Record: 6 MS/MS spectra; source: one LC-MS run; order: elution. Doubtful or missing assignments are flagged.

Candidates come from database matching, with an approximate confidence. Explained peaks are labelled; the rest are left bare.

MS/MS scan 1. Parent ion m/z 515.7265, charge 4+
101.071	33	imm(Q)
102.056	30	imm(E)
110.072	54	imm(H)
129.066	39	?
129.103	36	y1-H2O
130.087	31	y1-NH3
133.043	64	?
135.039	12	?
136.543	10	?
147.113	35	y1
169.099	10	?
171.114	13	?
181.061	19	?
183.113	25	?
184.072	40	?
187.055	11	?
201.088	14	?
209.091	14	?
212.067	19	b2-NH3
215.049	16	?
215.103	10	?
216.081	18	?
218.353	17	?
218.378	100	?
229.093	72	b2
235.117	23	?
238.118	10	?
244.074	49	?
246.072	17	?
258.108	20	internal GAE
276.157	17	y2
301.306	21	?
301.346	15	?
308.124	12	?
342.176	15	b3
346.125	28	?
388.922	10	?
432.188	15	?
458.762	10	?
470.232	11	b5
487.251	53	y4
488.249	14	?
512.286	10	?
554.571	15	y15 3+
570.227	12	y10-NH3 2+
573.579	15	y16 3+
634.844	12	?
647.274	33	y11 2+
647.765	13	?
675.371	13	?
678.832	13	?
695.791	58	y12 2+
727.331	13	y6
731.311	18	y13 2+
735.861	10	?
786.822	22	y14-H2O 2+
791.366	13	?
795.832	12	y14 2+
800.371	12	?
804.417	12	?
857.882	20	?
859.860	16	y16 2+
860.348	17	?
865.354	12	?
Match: NNLGAEAPHQN[+0.9840]GECHPNEK
Probability correct: 0.95
Competing matches: none

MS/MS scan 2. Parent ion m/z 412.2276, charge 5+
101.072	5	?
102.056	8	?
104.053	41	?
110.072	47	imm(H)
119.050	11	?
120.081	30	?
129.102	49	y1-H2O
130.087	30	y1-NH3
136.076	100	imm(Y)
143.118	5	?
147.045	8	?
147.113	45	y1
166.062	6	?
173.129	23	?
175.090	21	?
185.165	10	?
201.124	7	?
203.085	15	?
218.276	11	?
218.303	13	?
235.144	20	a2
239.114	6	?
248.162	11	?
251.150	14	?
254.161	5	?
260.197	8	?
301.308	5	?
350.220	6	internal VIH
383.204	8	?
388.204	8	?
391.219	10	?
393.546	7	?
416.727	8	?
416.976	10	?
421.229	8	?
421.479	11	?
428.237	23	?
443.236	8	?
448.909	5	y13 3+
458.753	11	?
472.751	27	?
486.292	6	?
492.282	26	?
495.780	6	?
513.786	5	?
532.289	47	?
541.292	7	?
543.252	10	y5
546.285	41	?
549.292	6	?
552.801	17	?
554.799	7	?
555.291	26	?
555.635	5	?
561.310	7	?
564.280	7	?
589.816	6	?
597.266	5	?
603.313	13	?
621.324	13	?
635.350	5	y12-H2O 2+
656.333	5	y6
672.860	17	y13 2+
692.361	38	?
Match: YVIHTVGPIARGHIN[+0.9840]GSHK
Probability correct: 0.70
Competing matches: other 0.30

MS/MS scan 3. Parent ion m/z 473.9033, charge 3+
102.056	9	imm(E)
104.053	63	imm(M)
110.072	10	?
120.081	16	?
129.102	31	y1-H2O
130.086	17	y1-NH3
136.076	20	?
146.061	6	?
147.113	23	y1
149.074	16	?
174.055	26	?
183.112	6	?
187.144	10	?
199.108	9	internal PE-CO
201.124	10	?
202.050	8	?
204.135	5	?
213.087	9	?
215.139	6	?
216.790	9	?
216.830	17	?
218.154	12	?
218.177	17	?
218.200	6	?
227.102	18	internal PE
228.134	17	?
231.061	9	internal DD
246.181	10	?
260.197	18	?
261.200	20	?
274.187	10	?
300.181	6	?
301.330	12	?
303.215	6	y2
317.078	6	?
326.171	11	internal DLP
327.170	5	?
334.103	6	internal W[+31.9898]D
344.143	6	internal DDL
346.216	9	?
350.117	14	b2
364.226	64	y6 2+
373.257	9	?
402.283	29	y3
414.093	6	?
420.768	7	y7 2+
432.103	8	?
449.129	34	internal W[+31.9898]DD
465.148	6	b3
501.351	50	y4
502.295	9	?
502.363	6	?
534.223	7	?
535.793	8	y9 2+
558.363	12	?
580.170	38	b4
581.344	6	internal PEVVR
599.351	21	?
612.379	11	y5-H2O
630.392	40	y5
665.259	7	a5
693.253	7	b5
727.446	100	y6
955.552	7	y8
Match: MW[+31.9898]DDLPEVVRK
Probability correct: 0.60
Competing matches: M[+31.9898]WDDLPEVVRK 0.25

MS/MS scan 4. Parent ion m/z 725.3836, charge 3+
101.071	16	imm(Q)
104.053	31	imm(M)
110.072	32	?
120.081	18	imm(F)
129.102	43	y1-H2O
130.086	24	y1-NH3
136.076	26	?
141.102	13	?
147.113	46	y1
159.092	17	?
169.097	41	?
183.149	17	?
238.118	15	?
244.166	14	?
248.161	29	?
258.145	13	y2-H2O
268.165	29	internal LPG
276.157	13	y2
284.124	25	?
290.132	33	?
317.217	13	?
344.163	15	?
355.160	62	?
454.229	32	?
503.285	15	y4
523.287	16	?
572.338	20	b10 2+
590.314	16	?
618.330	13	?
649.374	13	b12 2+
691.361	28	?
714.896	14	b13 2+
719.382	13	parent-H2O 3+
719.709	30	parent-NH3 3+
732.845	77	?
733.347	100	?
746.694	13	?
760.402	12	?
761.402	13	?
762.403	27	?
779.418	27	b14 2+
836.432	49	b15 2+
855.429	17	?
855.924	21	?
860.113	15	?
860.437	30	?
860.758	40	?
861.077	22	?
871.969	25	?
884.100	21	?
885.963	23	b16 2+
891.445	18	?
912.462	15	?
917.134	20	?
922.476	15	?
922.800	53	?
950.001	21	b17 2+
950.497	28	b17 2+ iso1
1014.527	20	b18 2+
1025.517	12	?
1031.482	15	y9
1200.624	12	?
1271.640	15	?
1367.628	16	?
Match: Q[+0.9840]LFRRVASALPGMENVQEK
Probability correct: 0.55
Competing matches: other 0.45

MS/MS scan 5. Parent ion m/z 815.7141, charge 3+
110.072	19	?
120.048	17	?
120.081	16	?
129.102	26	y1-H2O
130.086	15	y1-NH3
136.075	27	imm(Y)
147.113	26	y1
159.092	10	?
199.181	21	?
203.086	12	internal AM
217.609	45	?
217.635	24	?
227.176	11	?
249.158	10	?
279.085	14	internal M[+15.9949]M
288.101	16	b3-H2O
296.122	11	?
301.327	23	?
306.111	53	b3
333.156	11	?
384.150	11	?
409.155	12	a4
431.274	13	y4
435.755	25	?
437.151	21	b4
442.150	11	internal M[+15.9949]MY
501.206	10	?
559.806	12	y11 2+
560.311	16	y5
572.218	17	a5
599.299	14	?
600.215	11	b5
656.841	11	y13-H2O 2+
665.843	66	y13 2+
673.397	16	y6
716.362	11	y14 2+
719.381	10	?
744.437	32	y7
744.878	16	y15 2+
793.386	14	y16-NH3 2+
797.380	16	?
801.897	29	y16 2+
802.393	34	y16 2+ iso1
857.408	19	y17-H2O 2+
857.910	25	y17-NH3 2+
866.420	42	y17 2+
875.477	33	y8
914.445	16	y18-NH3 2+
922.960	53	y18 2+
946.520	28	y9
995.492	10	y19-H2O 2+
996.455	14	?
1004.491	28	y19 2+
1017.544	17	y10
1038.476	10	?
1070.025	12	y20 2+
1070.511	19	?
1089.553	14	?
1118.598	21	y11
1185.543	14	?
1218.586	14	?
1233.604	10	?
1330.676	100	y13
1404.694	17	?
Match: ASM[+15.9949]MYLENGTPDTAAMALERAGK with an M+1 precursor
Probability correct: 0.99
Competing matches: none

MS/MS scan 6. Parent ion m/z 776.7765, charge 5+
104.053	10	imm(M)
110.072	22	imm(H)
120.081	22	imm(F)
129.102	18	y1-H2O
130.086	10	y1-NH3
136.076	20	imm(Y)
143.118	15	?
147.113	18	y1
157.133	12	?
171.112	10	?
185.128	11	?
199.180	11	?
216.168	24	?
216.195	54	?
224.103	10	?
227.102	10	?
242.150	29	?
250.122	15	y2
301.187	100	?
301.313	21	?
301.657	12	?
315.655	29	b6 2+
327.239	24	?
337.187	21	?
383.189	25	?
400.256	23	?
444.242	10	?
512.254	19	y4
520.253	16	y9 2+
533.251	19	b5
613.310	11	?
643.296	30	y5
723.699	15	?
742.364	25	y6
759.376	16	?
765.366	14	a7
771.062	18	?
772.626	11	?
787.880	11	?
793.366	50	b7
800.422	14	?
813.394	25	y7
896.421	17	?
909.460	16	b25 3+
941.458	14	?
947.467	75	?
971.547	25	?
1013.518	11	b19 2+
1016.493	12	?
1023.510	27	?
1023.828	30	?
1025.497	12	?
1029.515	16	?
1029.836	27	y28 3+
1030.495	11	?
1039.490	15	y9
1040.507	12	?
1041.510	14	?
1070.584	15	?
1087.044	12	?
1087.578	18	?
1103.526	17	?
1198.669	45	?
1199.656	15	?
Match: MARSSPYPTDVARVVNAPIFHVN[+0.9840]SDDPEAVMYVCK
Probability correct: 0.40
Competing matches: MARSSPYPTDVARVVN[+0.9840]APIFHVNSDDPEAVMYVCK 0.25; MARSSPYPTDVARVVNAPIFHVNSDDPEAVMYVCK with an M+1 precursor 0.15; other 0.20

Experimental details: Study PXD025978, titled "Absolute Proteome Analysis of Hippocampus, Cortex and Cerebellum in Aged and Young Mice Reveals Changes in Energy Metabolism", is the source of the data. Material from Mus musculus was analysed. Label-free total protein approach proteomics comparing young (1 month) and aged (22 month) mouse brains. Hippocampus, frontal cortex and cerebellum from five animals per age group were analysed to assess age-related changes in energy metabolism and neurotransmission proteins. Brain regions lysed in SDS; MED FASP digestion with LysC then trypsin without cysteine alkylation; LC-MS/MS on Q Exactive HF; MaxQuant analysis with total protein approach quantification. Recorded for this sample: strain: C57BL/10J; extract: SDS lysate, MED FASP LysC and trypsin digest. Digestion: trypsin. Measured on Q Exactive HF (HCD).